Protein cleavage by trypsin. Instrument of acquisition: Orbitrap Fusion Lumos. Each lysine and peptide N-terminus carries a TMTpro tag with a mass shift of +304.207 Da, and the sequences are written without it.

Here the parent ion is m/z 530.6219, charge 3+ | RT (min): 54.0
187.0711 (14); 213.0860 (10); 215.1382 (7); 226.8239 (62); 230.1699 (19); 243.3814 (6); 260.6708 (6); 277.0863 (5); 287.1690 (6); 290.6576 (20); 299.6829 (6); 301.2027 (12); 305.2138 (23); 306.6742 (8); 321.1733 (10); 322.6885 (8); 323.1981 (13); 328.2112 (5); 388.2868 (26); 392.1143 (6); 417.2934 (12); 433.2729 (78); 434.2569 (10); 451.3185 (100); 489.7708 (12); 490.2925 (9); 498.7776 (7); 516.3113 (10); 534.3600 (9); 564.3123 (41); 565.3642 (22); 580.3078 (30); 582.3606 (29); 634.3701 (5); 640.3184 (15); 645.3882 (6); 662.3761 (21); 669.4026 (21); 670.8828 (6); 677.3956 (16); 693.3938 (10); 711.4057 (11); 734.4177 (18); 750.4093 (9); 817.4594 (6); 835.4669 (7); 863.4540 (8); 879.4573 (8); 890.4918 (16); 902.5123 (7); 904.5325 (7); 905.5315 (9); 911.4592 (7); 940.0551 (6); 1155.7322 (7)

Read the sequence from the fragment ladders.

The precursor, m/z 530.6219 with charge state 3+, has neutral mass 1588.844 Da.

y series from the C-terminal end, starting value H2O + H+ (19.018):
y1 451.3185: +432.3007 = K(+304.21)
y2 582.3606: +131.0421 = M
y3 711.4057: +129.0451 = E
From the last y ion to the whole peptide (MH+): 878.45 = a gap of unknown composition

b series from the N-terminal end, starting value H+ (1.007):
b1 433.2729: +432.2656 = Q with the terminal +304.21
b2 580.3078: +147.0349 = M(+15.99)
b3 693.3938: +113.0860 = L/I
b4 750.4093: +57.0155 = G
b5 879.4573: +129.0480 = E
Taking water and the last b ion from MH+ leaves 692.38 = a gap of unknown composition

Result: QM(+15.99)LGEEMK, 1588.845 Da (calculated). Note that the steps do not separate L from I.

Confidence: 98%
Ions assigned:
- 305.2138: tag ion
- 433.2729: b1
- 451.3185: y1
- 516.3113: b2-CH4SO
- 580.3078: b2
- 582.3606: y2
- 693.3938: b3
- 711.4057: y3
- 750.4093: b4
- 879.4573: b5